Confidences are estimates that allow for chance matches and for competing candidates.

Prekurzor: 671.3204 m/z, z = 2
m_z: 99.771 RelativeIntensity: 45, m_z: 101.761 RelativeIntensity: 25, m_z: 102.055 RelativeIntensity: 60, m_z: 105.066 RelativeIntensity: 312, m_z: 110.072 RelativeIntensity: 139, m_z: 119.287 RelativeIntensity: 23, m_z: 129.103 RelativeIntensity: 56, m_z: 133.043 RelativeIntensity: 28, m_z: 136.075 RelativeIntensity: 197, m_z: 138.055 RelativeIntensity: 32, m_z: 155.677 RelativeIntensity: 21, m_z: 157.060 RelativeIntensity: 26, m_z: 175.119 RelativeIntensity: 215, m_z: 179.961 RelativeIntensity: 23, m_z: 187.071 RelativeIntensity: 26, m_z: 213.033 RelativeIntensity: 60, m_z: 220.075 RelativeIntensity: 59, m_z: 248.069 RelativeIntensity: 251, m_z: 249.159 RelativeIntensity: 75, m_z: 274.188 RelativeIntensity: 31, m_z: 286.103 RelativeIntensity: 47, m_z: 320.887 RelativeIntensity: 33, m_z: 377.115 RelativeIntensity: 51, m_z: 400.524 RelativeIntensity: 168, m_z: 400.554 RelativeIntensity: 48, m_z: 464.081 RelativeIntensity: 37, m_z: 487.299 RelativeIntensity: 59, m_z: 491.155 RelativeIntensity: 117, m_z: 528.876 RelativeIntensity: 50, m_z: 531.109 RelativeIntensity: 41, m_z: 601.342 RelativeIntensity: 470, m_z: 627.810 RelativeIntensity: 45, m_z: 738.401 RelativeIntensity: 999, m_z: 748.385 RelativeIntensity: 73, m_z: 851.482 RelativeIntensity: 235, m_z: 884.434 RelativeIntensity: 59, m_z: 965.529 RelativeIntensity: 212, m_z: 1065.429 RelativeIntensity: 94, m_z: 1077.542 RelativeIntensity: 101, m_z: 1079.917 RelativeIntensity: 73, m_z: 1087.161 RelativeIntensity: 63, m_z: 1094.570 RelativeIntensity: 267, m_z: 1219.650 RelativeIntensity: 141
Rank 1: SC(+57.02)ENIHNNVVR (0.99)
Elemental formula: C53H88N20O19S
Theoretical neutral mass: 1340.6255 Da
Explained intensity: 64%
Bonds covered: 9 of 10
Protein: Sec31-related protein (A0A3Q0KVF0)
Order not shown by the fragments: N8-V9
Matched peaks: 102.06 (imm(E)); 110.07 (imm(H)); 133.04 (imm(C(cam))); 175.12 (y1); 220.08 (a2); 248.07 (b2); 274.19 (y2); 377.12 (b3); 487.30 (y4); 491.16 (b4); 601.34 (y5); 627.81 (y10²⁺); 738.40 (y6); 851.48 (y7); 965.53 (y8); 1077.54 (y9-NH3); 1094.57 (y9)

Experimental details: Organism: Schistosoma mansoni. The sample: material: esophageal fragment; time: adult, 45 days after mouse infection. The protease used was trypsin.